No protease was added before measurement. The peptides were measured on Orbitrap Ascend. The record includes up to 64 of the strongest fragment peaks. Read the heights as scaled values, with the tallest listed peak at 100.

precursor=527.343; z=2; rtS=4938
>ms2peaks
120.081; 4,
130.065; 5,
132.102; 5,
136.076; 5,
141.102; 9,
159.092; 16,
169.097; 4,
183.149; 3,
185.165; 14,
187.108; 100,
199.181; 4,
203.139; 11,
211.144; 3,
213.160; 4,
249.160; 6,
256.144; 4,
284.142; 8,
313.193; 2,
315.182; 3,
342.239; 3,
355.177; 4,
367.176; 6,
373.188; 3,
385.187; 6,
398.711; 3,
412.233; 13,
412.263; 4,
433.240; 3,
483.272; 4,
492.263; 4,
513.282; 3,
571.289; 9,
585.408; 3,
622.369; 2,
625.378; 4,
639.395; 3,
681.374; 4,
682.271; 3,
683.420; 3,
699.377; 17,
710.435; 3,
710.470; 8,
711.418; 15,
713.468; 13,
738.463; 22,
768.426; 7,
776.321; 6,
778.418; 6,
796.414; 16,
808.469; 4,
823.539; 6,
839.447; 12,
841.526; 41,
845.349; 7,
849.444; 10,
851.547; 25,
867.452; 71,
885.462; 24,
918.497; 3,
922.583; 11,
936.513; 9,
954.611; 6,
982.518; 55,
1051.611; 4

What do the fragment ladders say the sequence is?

From precursor m/z 527.343 and charge 2+, the neutral mass comes to 1052.671 Da.

Start at 19.018 (water plus a proton) and follow the y series from the C-terminus:
y1 132.102: +113.084 = L/I
y2 203.139: +71.037 = A
y 585.408: +382.269 = an open gap
y 713.468: +128.060 = Q
y 841.526: +128.058 = Q
y 954.611: +113.085 = L/I
From the end of the y ladder to the whole peptide (MH+): 99.07 = V

Reading the b ions from the N-terminus, with a proton (1.007) as the start:
b2 213.160: +212.153 = possibly L/I + V (order not shown)
b 625.378: +412.218 = an open gap
b 738.463: +113.085 = L/I
b 851.547: +113.084 = L/I
b 922.583: +71.036 = A
Gap from the last b ion to MH+ - H2O: 113.09 = L/I

Across the two ladders, b 625.378 to the complement of y 585.408: 156.10 = R

So the match is VLQQRLIAL, and its mass works out to 1052.671 Da. The masses do not tell L from I, so that choice is not read from the ladders.

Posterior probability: 98%
Marked peaks:
132.10 y1
185.17 a2
203.14 y2
213.16 b2
313.19 b5(2+)
585.41 y5
625.38 b5
710.47 a6
713.47 y6
738.46 b6
841.53 y7
851.55 b7
922.58 b8
954.61 y8
Probably mixed in: APWKPTWPA (2+, m/z 527.28): b2 169.10, y2 187.11, b3 355.18, y3 373.19, b4 483.27, y5 571.29, b6 681.37, b7 867.45, y7 885.46, y8 982.52